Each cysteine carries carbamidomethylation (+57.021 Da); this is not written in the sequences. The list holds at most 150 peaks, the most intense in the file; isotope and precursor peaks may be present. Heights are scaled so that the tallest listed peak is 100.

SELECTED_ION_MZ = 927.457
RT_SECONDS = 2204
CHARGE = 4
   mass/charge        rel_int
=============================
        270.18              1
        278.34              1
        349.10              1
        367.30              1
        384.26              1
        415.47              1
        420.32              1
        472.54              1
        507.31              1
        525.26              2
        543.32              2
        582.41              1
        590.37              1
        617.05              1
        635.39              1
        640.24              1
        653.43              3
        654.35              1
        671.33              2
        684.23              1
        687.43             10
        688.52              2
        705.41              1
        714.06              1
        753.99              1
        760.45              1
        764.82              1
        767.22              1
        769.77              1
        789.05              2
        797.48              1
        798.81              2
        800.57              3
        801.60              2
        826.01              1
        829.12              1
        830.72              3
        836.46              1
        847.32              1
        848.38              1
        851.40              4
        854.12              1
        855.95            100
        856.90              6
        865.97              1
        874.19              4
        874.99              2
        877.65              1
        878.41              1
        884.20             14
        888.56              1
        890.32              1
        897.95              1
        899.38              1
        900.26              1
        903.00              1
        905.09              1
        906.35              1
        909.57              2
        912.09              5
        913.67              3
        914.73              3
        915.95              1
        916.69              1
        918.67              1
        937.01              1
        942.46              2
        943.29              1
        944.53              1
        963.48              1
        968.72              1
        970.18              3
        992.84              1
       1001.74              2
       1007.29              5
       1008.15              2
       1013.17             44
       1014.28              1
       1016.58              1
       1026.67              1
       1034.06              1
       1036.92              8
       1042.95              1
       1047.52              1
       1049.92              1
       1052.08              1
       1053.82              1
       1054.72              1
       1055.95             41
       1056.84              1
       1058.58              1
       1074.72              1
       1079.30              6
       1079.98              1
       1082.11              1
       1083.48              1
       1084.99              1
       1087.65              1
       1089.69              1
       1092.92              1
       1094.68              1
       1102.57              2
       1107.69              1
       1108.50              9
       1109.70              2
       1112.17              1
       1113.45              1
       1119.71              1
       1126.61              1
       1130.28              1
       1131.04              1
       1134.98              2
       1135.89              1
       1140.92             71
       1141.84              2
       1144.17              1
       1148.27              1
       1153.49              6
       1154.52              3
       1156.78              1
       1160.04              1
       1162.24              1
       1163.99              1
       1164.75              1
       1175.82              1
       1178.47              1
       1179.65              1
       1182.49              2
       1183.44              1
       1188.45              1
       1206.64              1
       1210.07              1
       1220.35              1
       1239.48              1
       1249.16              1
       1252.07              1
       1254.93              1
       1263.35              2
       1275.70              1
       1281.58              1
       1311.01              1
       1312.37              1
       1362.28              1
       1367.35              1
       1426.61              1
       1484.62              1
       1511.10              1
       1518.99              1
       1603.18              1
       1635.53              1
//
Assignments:
mz,ion
687.43,y6
800.57,y7
913.67,y8
1013.17,y27^3+
1036.92,y28^3+
1055.95,y29^3+
1079.30,y30^3+
1108.50,y31^3+
543.32,b6
671.33,b8
970.18,b28^3+
525.26,b6-H2O
653.43,b8-H2O
1140.92,y32^3+ or b22^2+
654.35,b8-H2O isotope
688.52,y6 isotope
801.60,y7 isotope
Top hit: SSLPSAGAPDAEFNPNTDHTRDNAQSLILPQLSSR - 99%
Modified residues: none; Formula: C156H248N48O57; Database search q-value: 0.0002; Source protein: Lengsin (Lgsn, Q7TT51); Position in protein: 90-124

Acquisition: The sample was prepared from Rattus norvegicus. Sample details: strain: Brown Norway; material: retina. Protease for the digest: trypsin. The peptides were measured on LTQ Orbitrap Velos. Fragment masses are of low resolution, good to about 0.5 m/z.